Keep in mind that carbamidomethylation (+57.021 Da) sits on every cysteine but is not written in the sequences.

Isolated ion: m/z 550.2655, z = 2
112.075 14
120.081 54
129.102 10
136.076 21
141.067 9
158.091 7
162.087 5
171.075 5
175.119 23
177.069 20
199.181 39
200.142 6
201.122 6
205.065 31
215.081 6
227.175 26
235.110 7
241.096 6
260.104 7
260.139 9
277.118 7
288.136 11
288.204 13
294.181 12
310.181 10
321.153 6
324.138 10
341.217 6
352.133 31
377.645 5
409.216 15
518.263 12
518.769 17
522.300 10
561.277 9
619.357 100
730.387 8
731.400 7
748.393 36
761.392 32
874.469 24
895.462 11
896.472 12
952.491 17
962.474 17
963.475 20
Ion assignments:
  175.119 y1 +R
  409.216 y3 +AY
  522.300 y4 +L
  619.357 y5 +P
  310.181 y5^2+
  748.393 y6 +E
  895.462 y7 +F
  952.491 y8 +G
  205.065 b2 +M[+15.9949]G
  352.133 b3 +F
  158.091 y1-NH3
  321.153 y2-NH3
  730.387 y6-H2O
  141.067 b2-CH4SO
  288.136 b3-CH4SO
  177.069 a2
  324.138 a3
  518.263 p-CH4SO^2+
  235.110 internal AY
  277.118 internal FE
  120.081 immonium F
  136.076 immonium Y
  896.472 y7 isotope
Hits: {"M[+15.9949]GFEPLAYR": "99%"}
Modifications: oxidation on M1
Calculated monoisotopic mass: 1098.5168 Da
Precursor error: -0.3 ppm
Intensity explained: 61%
Bond coverage: 7 of 8
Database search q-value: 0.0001
Organism: Homo sapiens
Order not shown by the fragments: A7-Y8

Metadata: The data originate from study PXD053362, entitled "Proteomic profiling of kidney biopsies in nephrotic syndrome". Sample: Homo sapiens. Sample conditions: material: laser-microdissected kidney biopsy tissue (FFPE); clinical group: idiopathic nephrotic syndrome. Proteolysis was carried out with trypsin. MS instrument: Orbitrap Exploris 480 | fragmentation: HCD.